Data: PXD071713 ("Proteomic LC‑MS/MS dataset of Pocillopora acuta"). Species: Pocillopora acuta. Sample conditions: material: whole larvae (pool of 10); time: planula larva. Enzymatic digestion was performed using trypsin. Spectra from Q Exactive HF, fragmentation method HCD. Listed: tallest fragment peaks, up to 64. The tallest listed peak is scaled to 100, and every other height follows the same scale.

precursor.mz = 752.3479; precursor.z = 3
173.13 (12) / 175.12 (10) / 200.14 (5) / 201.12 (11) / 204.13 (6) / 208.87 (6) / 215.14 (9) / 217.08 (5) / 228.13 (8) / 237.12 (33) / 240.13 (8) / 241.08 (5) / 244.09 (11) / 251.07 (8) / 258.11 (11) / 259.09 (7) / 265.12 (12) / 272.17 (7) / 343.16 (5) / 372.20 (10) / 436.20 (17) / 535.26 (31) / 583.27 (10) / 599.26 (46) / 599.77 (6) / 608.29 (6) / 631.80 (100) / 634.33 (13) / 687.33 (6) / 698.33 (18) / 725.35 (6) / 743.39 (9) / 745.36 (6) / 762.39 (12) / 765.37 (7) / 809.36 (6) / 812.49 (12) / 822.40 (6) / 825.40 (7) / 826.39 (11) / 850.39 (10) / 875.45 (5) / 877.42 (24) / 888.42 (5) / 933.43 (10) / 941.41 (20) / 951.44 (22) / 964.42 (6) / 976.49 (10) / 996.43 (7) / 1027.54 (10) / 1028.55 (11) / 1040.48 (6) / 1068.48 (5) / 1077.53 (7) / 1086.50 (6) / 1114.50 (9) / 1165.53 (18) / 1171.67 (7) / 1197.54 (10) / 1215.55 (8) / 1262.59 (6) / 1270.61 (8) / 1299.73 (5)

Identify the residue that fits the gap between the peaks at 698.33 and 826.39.
Observed difference: 128.06. Matching residue: glutamine (Q). Residue mass: 128.06.

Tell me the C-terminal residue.
Residue: arginine (R).

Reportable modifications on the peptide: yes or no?
Yes, the peptide carries oxidation on M19.

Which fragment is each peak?
175.12 y1 +R; 436.20 y4 +GGM(ox); 599.26 y5 +Y; 698.33 y6 +V; 826.39 y7 +Q; 941.41 y8 +D; 1040.48 y9 +V; 265.12 b2 +TY; 765.37 b7; 822.40 b8 +G; 951.44 b9 +E; 1114.50 b10 +Y; 1215.55 b11 +T; 608.29 b11 2+; 372.20 y4-CH4SO; 535.26 y5-CH4SO; 634.33 y6-CH4SO; 762.39 y7-CH4SO; 809.36 y7-NH3; 877.42 y8-CH4SO; 976.49 y9-CH4SO; 1077.53 y10-CH4SO; 1068.48 y19-H2O 2+; 933.43 b9-H2O; 1197.54 b11-H2O; 599.77 b11-NH3 2+; 237.12 a2; 343.16 internal VDQ

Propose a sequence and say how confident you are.
TYGDKSLGEYTVDQVYGGM(ox)R, 99%

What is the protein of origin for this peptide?
Citrate synthase (pdam_00005771, A0A3M6UV35, Pocillopora damicornis), residues 62 to 81 (other genes whose proteins hold it: 1).